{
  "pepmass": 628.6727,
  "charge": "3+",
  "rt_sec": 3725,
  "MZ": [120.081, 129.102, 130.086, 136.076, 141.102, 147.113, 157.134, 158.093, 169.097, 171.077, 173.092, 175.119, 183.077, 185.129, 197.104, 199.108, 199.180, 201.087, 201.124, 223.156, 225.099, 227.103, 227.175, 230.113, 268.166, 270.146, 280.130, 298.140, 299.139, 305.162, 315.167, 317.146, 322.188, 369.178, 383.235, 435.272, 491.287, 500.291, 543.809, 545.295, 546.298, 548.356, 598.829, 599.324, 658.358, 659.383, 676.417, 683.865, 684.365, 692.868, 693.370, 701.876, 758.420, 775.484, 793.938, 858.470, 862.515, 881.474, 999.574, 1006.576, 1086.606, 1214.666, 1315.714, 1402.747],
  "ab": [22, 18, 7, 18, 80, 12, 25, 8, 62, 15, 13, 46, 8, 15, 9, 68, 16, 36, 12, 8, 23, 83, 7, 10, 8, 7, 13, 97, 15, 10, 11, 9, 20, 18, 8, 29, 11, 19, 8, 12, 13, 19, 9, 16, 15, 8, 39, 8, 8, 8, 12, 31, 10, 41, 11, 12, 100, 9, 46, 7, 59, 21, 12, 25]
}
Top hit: APEAISTQSHSVQILFR
Probability correct: 99%
Chemical formula: C83H134N24O26
Theoretical neutral mass: 1882.9901 Da
Matched intensity: 88%
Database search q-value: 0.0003
Precursor neutral mass: 1882.996 Da
Residues the ladder does not order: A1-P2
Peak annotations: {"862.515": "y7", "298.140": "b3", "227.103": "int PE", "141.102": "a2", "199.108": "int PE-CO", "169.097": "b2", "1086.606": "y9", "175.119": "y1", "999.574": "y8", "775.484": "y6", "676.417": "y5", "201.087": "int EA", "701.876": "y12++", "435.272": "y3", "157.134": "int AI-CO", "1402.747": "y12", "225.099": "int SH", "120.081": "immonium F", "1214.666": "y10", "322.188": "y2", "500.291": "y8++", "548.356": "y4", "369.178": "b4", "199.180": "int IL-CO", "599.324": "y10-NH3++", "185.129": "int AI", "658.358": "y11++", "280.130": "b3-H2O", "173.092": "int EA-CO", "1315.714": "y11", "693.370": "y12-NH3++", "201.124": "int IS", "315.167": "int SVQ", "491.287": "y8-H2O++", "793.938": "y14++", "305.162": "y2-NH3", "230.113": "int TQ", "758.420": "y13++", "197.104": "int SH-CO", "598.829": "y10-H2O++", "317.146": "int STQ", "543.809": "y9++", "158.093": "y1-NH3", "692.868": "y12-H2O++", "659.383": "y5-NH3", "183.077": "int EA-H2O", "227.175": "int IL", "270.146": "a3"}

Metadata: Digestion enzyme: trypsin. Fragmentation: HCD; instrument: Q Exactive.